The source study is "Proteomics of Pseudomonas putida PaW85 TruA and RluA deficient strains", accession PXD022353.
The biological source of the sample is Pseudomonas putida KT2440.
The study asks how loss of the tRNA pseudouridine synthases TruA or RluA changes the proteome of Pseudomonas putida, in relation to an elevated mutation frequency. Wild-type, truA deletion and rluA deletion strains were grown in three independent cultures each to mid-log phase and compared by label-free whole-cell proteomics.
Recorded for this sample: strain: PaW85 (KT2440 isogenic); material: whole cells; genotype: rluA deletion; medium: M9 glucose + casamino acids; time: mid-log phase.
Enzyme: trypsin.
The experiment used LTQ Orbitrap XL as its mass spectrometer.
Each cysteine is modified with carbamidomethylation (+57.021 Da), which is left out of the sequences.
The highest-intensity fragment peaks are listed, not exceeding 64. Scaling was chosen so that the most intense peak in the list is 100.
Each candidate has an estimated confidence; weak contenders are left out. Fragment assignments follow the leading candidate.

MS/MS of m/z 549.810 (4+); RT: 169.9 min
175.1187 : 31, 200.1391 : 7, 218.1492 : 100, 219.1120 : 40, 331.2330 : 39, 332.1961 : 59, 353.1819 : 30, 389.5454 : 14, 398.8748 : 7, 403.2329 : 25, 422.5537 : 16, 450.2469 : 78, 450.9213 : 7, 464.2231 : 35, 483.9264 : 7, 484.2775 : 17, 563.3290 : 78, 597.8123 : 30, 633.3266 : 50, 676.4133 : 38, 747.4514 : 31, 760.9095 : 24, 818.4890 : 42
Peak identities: {"175.1187": "y1 +R", "450.2469": "y3 +FQ", "563.3290": "y4 +L", "676.4133": "y5 +L", "747.4514": "y6 +A", "818.4890": "y7 +A", "597.8123": "b11^2", "398.8748": "b11^3", "633.3266": "b12^2 +A", "422.5537": "b12^3", "483.9264": "b14^3 +LA", "760.9095": "b15^2 +A"}
Assignment: RVLDSAGEKTHALAALLFQR (0.90)
PTMs: none
Elemental formula: C97H162N30O28
Monoisotopic mass: 2195.2175 Da
Intensity explained: 54%
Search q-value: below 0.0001
Protein's organism: Pseudomonas putida
Order not fixed by the main ion series: R1-H11, F18-Q19